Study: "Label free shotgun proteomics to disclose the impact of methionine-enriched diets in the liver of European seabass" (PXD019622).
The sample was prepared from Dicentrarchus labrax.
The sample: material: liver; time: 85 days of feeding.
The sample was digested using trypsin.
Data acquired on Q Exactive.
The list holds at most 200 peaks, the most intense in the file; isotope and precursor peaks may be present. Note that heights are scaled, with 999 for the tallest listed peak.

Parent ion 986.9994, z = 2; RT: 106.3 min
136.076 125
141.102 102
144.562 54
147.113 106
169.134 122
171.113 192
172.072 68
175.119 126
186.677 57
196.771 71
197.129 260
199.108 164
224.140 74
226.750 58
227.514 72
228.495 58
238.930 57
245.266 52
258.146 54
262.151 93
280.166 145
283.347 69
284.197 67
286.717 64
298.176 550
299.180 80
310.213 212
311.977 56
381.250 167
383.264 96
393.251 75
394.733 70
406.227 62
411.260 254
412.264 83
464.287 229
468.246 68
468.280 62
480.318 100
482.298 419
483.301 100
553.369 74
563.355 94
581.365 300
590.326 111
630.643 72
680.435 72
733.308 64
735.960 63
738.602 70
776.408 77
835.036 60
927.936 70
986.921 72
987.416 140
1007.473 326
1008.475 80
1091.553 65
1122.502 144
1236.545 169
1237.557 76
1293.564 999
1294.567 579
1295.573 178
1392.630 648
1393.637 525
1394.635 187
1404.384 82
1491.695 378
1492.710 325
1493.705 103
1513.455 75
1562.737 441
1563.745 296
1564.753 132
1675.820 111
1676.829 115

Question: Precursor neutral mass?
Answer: In daltons, 1971.984, from (m/z − 1.00728) × 2.

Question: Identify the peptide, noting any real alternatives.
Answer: TPVIAVVGNDAC(cam)WSQISR, 99%

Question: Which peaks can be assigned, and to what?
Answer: 1293.564 y11, 1392.630 y12, 1294.567 y11 iso1, 298.176 b3, 1393.637 y12 iso1, 1562.737 y14, 482.298 b5, 1491.695 y13, 1007.473 y8, 1492.710 y13 iso1, 581.365 b6, 1563.745 y14 iso1, 197.129 int PV, 411.260 b4, 464.287 b5-H2O, 310.213 int PVI, 171.113 a2, 1394.635 y12 iso2, 1295.573 y11 iso2, 1236.545 y10, 381.250 int PVIA, 199.108 b2, 280.166 b3-H2O, 1122.502 y9, 1564.753 y14 iso2, 175.119 y1, 169.134 int PV-CO, 1676.829 y15 iso1, 1675.820 y15, 590.326 y5, 1493.705 y13 iso2, 483.301 b5 iso1, 480.318 int PVIAV, 383.264 a4, 563.355 b6-H2O, 262.151 y2, 412.264 b4 iso1, 1008.475 y8 iso1, 299.180 b3 iso1, 776.408 y6, 1237.557 y10 iso1, 393.251 b4-H2O, 553.369 a6, 680.435 b7, 172.072 int GN, 284.197 int VIA

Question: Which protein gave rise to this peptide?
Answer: 2-hydroxyacyl-CoA lyase 2 (A0A8C4EM05), residues 539 to 556 (other genes whose proteins hold it: 3).

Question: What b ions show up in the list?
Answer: b2, b3, b4, b5, b6 and b7.